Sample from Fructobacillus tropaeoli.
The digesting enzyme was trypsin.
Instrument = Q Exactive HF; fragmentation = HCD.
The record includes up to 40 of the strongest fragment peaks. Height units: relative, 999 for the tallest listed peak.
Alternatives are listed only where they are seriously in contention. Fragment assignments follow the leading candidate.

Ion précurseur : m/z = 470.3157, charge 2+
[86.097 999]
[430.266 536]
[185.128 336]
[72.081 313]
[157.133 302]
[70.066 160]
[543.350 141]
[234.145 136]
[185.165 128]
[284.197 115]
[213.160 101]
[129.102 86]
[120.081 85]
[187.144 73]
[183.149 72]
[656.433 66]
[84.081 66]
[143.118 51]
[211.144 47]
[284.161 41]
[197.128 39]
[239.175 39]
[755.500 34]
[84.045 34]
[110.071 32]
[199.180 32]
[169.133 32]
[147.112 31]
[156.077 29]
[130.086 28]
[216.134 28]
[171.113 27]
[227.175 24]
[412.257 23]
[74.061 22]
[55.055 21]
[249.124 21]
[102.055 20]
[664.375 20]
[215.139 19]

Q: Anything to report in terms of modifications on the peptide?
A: No, none.

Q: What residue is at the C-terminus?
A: Lysine (K).

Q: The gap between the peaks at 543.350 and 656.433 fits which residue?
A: The observed gap, 113.083, agrees with the residue mass of leucine or isoleucine (L/I), 113.084.

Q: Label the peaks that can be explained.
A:
70.066  imm. P
72.081  imm. V
84.081  imm. K-NH3
86.097  imm. L/I
129.102  y1-H2O+
130.086  y1-NH3+
143.118  internal-AV-CO
147.112  y1+
157.133  a2+
169.133  internal-PV-CO
171.113  internal-AV
183.149  internal-IP-CO
185.128  b2+
185.165  internal-VI-CO
197.128  internal-PV
199.180  internal-II-CO
211.144  internal-IP
213.160  internal-VI
216.134  y2-H2O+
227.175  internal-II
234.145  y2+
284.161  internal-PVS
284.197  b3+
412.257  y4-H2O+
430.266  y4+
543.350  y5+
656.433  y6+
755.500  y7+

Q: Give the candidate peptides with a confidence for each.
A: LAVIIPVSK [99%]

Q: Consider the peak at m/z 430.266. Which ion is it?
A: The identity of the m/z 430.266 peak is y4+: the last 4 residues (PVSK), charge 1+.

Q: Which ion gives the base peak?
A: m/z 86.097: imm. L/I, the immonium ion of leucine or isoleucine.

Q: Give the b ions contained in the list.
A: b2 and b3.

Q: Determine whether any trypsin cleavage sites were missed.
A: None were missed.